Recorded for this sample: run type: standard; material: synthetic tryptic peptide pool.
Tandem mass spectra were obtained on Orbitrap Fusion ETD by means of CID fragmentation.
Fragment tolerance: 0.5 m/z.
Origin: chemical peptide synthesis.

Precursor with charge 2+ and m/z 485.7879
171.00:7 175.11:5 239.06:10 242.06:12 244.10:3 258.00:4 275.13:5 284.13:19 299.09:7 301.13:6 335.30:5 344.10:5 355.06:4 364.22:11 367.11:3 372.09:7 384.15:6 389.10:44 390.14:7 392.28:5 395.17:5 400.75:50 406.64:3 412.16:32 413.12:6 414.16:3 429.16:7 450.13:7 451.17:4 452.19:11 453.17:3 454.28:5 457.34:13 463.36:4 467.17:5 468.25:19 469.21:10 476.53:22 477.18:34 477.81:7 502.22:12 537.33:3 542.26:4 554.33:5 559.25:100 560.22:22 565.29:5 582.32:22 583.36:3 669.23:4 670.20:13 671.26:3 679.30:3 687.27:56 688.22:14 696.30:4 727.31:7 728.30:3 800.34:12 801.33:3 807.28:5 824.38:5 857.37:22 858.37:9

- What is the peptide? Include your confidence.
  LGLQGLNQK (0.99)

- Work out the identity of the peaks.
  b2 (171.00), y2 (275.13), b3 (284.13), y6++ (344.10), y3-NH3 (372.09), a4 (384.15), y3 (389.10), y3 isotope (390.14), b4-NH3 (395.17), y7++ (400.75), b4 (412.16), b4 isotope (413.12), y8++ (429.16), b5-NH3 (452.19), b5-NH3 isotope (453.17), b5 (469.21), parent-H2O++ (477.18), y4 (502.22), y5-NH3 (542.26), a6 (554.33), y5 (559.25), y5 isotope (560.22), b6-NH3 (565.29), b6 (582.32), b6 isotope (583.36), y6-NH3 (670.20), y6-NH3 isotope (671.26), b7-NH3 (679.30), y6 (687.27), y6 isotope (688.22), b7 (696.30), y7 (800.34), y7 isotope (801.33), b8-NH3 (807.28), b8 (824.38), y8 (857.37), y8 isotope (858.37)